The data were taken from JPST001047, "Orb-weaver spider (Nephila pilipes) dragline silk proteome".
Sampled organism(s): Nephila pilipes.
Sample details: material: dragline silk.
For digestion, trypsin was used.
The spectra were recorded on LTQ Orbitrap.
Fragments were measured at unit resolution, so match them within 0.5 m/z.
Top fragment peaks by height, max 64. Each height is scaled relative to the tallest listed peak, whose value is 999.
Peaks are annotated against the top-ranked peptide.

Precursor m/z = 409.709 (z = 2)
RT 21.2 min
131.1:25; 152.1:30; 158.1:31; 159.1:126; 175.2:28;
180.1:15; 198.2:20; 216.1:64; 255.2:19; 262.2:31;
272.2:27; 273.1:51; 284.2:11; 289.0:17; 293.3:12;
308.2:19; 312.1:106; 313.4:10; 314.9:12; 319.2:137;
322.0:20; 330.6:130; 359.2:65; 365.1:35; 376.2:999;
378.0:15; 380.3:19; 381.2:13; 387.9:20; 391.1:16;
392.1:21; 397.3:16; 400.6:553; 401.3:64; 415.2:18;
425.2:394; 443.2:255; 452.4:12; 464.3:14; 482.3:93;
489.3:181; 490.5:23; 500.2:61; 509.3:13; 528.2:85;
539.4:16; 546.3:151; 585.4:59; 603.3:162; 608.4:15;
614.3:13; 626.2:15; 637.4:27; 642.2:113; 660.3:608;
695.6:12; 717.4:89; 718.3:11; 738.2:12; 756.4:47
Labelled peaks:
175.2  y1 +R
262.2  y2 +S
319.2  y3 +G
376.2  y4 +G
489.3  y5 +L
546.3  y6 +G
603.3  y7 +G
660.3  y8 +G
330.6  y8^2
717.4  y9 +G
159.1  b2 +TG
216.1  b3 +G
273.1  b4 +G
443.2  b6 +GL
500.2  b7 +G
158.1  y1-17
528.2  y6-18
585.4  y7-18
312.1  b5-18
425.2  b6-18
482.3  b7-18
131.1  a2
400.6  prec-18^2
718.3  y9 M+1
Potential peptides:
1. TGGGGLGGSR (prob. 0.99)
PTMs: none | Theoretical neutral mass: 817.4042 Da | Cleavages seen: 9 of 9 | Species: Nephila pilipes | Order not fixed by the main ion series: none